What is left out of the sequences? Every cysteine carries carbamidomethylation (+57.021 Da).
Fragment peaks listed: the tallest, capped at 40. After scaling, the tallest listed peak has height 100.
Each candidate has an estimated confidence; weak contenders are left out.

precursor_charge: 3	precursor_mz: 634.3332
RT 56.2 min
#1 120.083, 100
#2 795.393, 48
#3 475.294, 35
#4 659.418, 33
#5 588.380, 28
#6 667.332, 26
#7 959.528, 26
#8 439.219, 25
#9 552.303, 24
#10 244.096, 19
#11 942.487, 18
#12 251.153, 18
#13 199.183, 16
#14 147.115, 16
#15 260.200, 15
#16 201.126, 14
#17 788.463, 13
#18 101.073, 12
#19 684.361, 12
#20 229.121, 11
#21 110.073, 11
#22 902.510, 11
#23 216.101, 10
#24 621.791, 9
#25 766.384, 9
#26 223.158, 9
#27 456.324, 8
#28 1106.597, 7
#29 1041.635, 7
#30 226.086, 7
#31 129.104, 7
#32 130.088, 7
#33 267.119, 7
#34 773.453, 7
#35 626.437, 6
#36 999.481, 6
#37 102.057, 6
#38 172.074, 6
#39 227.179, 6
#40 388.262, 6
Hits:
  HLGMLDQFGNEALSQLK (confidence 99%)
PTMs: none
Precursor mass error: +13.9 ppm
Explained intensity: 84%
Bond coverage: 14 of 16
From protein: DNA repair protein RecN (recN, A0A7Z8G4F2)
Residues: 143-159
Observed mass: 1899.978 Da
Order taken from the database: H1-L2, G3-M4
Peak annotations: y1 +K at 147.115 | y2 +L at 260.200 | y3 +Q at 388.262 | y4 +S at 475.294 | y5 +L at 588.380 | y6 +A at 659.418 | y7 +E at 788.463 | y8 +N at 902.510 | y9 +G at 959.528 | y10 +F at 1106.597 | b2 +HL at 251.153 | b4 +GM at 439.219 | b5 +L at 552.303 | b6 +D at 667.332 | b7 +Q at 795.393 | b9 +FG at 999.481 | b11++ +NE at 621.791 | y1-H2O at 129.104 | y1-NH3 at 130.088 | a2 at 223.158 | internal-GN at 172.074 | internal-LS at 201.126 | internal-SQ at 216.101 | internal-LD at 229.121 | internal-DQ at 244.096 | imm(Q) at 101.073 | imm(E) at 102.057 | imm(H) at 110.073 | imm(F) at 120.083

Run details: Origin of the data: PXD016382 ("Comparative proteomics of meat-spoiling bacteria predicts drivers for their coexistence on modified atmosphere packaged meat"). Sample conditions: material: bacterial cells; medium: meat simulation medium; time: exponential growth phase. Proteins were subjected to digestion with trypsin. MS/MS on Q Exactive HF-X, fragmentation by HCD.